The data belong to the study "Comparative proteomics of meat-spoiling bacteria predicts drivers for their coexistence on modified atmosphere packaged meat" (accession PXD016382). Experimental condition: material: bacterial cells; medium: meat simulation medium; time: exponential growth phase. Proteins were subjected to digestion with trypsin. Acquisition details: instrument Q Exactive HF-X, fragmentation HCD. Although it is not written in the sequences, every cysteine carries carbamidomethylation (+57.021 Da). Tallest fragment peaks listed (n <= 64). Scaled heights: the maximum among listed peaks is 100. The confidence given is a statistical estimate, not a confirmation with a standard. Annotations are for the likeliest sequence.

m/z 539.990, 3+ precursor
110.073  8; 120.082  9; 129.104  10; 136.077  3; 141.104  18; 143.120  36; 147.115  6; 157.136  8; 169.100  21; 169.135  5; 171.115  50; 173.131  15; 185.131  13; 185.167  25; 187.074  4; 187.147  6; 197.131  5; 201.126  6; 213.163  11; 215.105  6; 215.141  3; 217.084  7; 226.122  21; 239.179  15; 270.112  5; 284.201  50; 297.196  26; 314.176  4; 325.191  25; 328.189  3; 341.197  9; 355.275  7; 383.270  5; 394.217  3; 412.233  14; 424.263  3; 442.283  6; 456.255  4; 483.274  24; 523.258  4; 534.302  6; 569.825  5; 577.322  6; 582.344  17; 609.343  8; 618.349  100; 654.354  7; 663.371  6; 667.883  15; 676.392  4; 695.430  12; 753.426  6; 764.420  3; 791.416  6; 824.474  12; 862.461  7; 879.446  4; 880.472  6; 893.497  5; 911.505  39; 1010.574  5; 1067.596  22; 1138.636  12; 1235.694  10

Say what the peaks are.
147.115 = y1, 341.197 = y3, 412.233 = y4, 483.274 = y5, 582.344 = y6, 695.430 = y7, 824.474 = y8, 911.505 = y9, 456.255 = y9(2+), 1010.574 = y10, 1067.596 = y11, 534.302 = y11(2+), 1138.636 = y12, 569.825 = y12(2+), 1235.694 = y13, 618.349 = y13(2+), 667.883 = y14(2+), 171.115 = b2, 284.201 = b3, 383.270 = b4, 129.104 = y1-H2O, 893.497 = y9-H2O, 609.343 = y13-H2O(2+), 143.120 = a2, 355.275 = a4, 141.104 = PA-CO internal, 157.136 = AI-CO internal, 169.100 = PA internal, 169.135 = VP-CO internal, 185.131 = AI internal, 185.167 = IV-CO internal, 197.131 = VP internal, 213.163 = IV internal, 217.084 = SE internal, 226.122 = PAG internal, 325.191 = VPAG internal, 110.073 = imm H

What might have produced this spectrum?
VAIVPAGVSELVAAGHK [0.99]

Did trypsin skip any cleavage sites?
No site was missed.